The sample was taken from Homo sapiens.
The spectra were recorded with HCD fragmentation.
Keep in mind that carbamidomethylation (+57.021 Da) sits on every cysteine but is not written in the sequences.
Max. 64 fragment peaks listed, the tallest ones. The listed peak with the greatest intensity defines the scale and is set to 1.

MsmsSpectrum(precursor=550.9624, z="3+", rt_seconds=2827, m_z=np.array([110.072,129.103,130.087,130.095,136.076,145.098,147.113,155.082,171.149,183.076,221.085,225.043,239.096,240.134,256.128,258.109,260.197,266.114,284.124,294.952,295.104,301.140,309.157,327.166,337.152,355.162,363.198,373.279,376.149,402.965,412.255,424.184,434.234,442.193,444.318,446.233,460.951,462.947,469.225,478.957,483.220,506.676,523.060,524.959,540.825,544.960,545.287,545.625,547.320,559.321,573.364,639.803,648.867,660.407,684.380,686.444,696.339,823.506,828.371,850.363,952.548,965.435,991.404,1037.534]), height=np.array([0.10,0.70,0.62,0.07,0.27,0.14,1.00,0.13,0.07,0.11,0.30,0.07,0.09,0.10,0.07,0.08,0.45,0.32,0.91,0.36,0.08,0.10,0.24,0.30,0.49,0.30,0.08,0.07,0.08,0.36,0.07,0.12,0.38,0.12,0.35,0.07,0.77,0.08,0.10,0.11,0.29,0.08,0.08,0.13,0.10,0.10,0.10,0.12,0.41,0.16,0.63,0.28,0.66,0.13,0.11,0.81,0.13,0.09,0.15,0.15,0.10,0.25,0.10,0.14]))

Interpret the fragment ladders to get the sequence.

The precursor appears at m/z 550.9624 with charge 3+; its neutral mass is 1649.865 Da.

y series | from C-terminus | start H2O + H+ (19.018):
y1 147.113: +128.095 = K
y2 260.197: +113.084 = L/I
y3 373.279: +113.082 = L/I
y4 444.318: +71.039 = A
y5 573.364: +129.046 = E
y6 686.444: +113.080 = L/I
y7 823.506: +137.062 = H
y8 952.548: +129.042 = E
From the end of the y ladder to the whole peptide (MH+): 698.32 = residues not identified by this step

From a start of one proton (1.007), the b ions read from the N-terminal end:
b 183.076: +182.069 = residues not identified by this step
b 284.124: +101.048 = T
b 355.162: +71.038 = A
b 442.193: +87.031 = S
b 828.371: +386.178 = residues not identified by this step
b 965.435: +137.064 = H

b 442.193 plus y 952.548 differs from the neutral mass plus two protons by 257.14 = a gap consistent with E + K, or R + T

Sequence with mass gaps: [gap 182.069]TAS[gap 257.14]EHLEALLK. Each L may be isoleucine.

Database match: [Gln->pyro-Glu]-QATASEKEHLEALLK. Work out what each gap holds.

The gap of 182.069 is [Gln->pyro-Glu]-QA, calculated 182.069.
The gap of 257.14 is EK, calculated 257.138.
The whole peptide comes to 1649.862 Da, against 1649.865 measured.

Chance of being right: 99%
Peak annotations: imm. H = 110.072, y1-H2O = 129.103, y1-NH3 = 130.087, y1 = 147.113, a2 = 155.082, b2 = 183.076, a3 = 256.128, y2 = 260.197, b3-H2O = 266.114, b3 = 284.124, a4 = 327.166, b4-H2O = 337.152, b4 = 355.162, y3 = 373.279, y7++ = 412.255, b5-H2O = 424.184, b5 = 442.193, y4 = 444.318, b9++ = 483.220, y9++ = 540.825, precursor-H2O+++ = 544.960, precursor-NH3+++ = 545.287, precursor-NH3+++ 13C = 545.625, y5 = 573.364, b12++ = 639.803, y11++ = 648.867, y12++ = 684.380, y6 = 686.444, b13++ = 696.339, y7 = 823.506, b8 = 828.371, y8 = 952.548, b9 = 965.435